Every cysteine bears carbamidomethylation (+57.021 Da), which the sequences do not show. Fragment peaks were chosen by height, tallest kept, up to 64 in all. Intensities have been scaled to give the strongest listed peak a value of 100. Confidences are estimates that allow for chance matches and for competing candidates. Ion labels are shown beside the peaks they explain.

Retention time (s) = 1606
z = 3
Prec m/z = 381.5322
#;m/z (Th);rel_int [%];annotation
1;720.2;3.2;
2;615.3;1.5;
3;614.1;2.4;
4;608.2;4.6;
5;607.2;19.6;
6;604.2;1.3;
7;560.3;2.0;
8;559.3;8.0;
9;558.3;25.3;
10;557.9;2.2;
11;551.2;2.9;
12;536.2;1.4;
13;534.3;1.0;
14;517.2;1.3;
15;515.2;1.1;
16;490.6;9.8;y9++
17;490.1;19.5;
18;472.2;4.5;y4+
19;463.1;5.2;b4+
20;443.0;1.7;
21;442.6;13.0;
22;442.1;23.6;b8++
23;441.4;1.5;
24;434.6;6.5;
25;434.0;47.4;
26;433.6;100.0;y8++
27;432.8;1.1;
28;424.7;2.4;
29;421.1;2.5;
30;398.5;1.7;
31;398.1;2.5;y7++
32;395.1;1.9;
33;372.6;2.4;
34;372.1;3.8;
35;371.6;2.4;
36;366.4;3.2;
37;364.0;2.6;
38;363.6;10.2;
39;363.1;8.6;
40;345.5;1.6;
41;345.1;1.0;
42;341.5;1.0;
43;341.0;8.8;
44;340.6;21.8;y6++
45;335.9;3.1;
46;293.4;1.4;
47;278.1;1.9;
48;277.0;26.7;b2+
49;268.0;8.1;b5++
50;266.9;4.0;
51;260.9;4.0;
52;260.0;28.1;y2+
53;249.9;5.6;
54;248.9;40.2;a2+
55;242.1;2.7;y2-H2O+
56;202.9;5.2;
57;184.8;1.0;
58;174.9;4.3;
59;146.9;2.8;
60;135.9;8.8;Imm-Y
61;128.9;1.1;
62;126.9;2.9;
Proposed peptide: YLADAHPDIK 0.99
Mods: none; Calculated monoisotopic mass: 1141.5768 Da; Precursor mass error: -1.7 ppm; Bonds covered: 7 of 9; Residues whose order the peaks leave open: P7-D8, I9-K10

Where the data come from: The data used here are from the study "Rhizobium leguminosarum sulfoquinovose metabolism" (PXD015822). Taxonomy: Rhizobium cf. leguminosarum. Sample details: material: whole cell lysate; treatment: sulfoquinovose. The protein sample was treated with trypsin for digestion. Fragmentation by CID; spectra measured on LTQ Orbitrap Elite. Fragment m/z values are accurate only to about 0.5.